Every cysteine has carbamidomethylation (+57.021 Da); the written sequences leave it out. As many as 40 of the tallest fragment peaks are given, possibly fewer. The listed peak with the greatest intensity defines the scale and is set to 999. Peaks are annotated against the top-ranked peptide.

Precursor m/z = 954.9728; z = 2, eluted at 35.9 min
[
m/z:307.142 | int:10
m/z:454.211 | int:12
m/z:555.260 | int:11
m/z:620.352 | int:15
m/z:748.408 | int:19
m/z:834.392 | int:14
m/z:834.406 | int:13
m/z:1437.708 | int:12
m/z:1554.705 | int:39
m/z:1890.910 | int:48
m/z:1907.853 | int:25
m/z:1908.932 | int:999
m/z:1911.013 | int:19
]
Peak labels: 307.142 [y2+], 454.211 [y3+], 555.260 [y4+], 620.352 [b5+], 748.408 [b6+], 834.392 [y14++], 1437.708 [b13-H2O+], 1554.705 [y13+], 1908.932 [prec+]
Ranked matches:
1. LQLHQQGGTDYLTFCK (prob. 0.90)
Mods: only the fixed ones | Formula: C84H129N23O26S | Calculated mass: 1907.9200 Da | Mass error: +5.8 ppm | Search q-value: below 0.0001 | Order not shown by the fragments: L1-Q2, H4-Q5, G7-L12, C15-K16

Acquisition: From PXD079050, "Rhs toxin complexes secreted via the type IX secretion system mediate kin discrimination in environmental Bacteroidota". The sample originates from Chryseobacterium nematophagum. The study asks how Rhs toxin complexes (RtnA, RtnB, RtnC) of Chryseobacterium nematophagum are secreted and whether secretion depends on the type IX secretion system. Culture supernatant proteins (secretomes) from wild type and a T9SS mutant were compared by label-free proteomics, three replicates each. Experimental condition: material: culture supernatant (secreted proteins); time: overnight culture; extract: TCA precipitation. Proteolytic enzyme: trypsin. The mass spectrometer was timsTOF HT.